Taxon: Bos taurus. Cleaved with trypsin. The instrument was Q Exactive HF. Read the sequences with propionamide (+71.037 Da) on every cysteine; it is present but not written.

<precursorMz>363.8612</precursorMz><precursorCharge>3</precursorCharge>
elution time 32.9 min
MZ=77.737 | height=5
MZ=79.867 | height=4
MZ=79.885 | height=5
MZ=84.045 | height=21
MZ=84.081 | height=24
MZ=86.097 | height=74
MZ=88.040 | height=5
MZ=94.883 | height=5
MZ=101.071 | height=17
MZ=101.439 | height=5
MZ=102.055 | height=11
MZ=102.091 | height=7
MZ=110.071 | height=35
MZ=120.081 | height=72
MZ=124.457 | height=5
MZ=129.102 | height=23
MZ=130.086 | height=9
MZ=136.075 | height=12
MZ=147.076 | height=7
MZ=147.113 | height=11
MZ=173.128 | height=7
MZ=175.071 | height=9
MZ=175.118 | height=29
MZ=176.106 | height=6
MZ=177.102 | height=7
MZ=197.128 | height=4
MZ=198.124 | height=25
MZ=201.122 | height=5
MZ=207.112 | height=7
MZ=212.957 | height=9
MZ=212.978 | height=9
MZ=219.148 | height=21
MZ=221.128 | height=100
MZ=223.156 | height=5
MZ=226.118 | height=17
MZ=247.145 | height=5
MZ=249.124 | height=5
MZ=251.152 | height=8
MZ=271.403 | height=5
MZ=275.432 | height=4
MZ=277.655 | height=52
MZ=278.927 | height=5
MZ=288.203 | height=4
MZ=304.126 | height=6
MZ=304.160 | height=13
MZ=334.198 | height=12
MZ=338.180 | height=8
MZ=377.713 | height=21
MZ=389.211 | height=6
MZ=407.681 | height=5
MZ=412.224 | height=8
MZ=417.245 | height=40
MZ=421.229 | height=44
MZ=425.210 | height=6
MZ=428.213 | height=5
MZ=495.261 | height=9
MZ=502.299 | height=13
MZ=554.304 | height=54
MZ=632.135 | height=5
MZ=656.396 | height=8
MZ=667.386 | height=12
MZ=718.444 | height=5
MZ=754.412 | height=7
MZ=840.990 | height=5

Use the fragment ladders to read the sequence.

Charge 3+ and m/z 363.8612 put the neutral mass of the precursor at 1088.562 Da.

y series, read from the C-terminus, starting from water plus a proton (19.018):
y1 175.118: +156.100 = R
y2 304.160: +129.042 = E
y3 417.245: +113.085 = L/I
y4 554.304: +137.059 = H
y5 667.386: +113.082 = L/I
y6 754.412: +87.026 = S
Last y ion to whole peptide (MH+): 335.16 = an open gap

Sequence with mass gaps: [335.16]SLHLER. Each L may be isoleucine.

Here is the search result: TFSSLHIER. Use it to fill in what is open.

TFS accounts for the 335.16 gap (calc. 335.148).
Whole peptide: calculated 1088.561 Da, measured 1088.562.

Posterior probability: 0.99
What each peak is:
- 84.045: imm. E-18
- 86.097: imm. L/I
- 102.055: imm. E
- 110.071: imm. H
- 120.081: imm. F
- 147.076: SS-28 internal
- 173.128: SL-28 internal
- 175.071: SS internal
- 175.118: y1
- 201.122: SL internal
- 221.128: a2
- 223.156: LH-28 internal
- 249.124: b2
- 251.152: LH internal
- 277.655: y4^2
- 304.160: y2
- 334.198: y5^2
- 338.180: SLH internal
- 377.713: y6^2
- 412.224: y7-18^2
- 417.245: y3
- 421.229: y7^2
- 554.304: y4
- 667.386: y5
- 754.412: y6